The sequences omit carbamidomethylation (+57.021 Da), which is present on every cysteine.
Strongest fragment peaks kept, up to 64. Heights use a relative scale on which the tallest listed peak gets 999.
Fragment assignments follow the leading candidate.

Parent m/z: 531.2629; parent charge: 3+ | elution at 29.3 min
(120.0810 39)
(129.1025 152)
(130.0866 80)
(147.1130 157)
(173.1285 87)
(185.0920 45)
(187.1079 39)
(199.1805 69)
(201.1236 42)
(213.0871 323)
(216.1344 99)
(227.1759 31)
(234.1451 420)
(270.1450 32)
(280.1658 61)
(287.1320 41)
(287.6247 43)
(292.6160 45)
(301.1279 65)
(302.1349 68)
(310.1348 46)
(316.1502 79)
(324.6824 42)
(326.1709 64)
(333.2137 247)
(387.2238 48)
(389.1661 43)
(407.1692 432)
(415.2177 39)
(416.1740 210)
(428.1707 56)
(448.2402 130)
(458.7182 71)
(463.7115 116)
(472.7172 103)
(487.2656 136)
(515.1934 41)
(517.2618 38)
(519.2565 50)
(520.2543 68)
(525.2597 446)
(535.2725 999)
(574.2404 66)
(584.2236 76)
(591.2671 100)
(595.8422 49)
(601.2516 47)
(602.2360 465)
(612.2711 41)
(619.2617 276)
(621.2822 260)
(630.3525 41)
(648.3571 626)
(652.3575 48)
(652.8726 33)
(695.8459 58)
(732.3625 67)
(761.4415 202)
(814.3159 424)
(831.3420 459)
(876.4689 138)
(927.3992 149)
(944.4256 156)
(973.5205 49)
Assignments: y1 +K (147.1130); y2 +S (234.1451); y3 +V (333.2137); y4 +D (448.2402); y5 +S (535.2725); y6 +L (648.3571); y6++ (324.6824); y7 +L (761.4415); y8 +D (876.4689); y9 +P (973.5205); y9++ (487.2656); y13++ (732.3625); b5 (619.2617); b5++ (310.1348); b7 +PD (831.3420); b7++ (416.1740); b8 +L (944.4256); b8++ (472.7172); y1-H2O (129.1025); y1-NH3 (130.0866); y2-H2O (216.1344); y5-H2O (517.2618); y6-H2O (630.3525); b3-NH3 (428.1707); b5-H2O (601.2516); b5-NH3 (602.2360); b5-H2O++ (301.1279); b7-NH3 (814.3159); b7-H2O++ (407.1692); b8-NH3 (927.3992); b8-H2O++ (463.7115); b9-H2O++ (520.2543); b11-H2O++ (621.2822); a5 (591.2671); p-H2O+++ (525.2597); int. LS-CO (173.1285); int. SP (185.0920); int. VS (187.1079); int. LL-CO (199.1805); int. LS (201.1236); int. PD (213.0871); int. LL (227.1759); int. SDV (302.1349); int. LSD (316.1502); int. PDL (326.1709); int. SDVS (389.1661); int. LSDV (415.2177)
Leading candidate: QCRSSPDLLSDVSK (confidence 0.99)
Modifications: only the fixed ones | Elemental formula: C64H110N20O25S | Theoretical neutral mass: 1590.7672 Da | Explained intensity: 91% | Backbone bonds with an ion: 10 of 13 | Measured neutral mass: 1590.767 Da | Order taken from the database: C2-S5

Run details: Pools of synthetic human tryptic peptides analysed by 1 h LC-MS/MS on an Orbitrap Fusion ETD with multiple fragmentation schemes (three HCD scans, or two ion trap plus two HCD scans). Recorded for this sample: run type: standard. Ions fragmented via HCD. These are synthetic peptides, not a digest.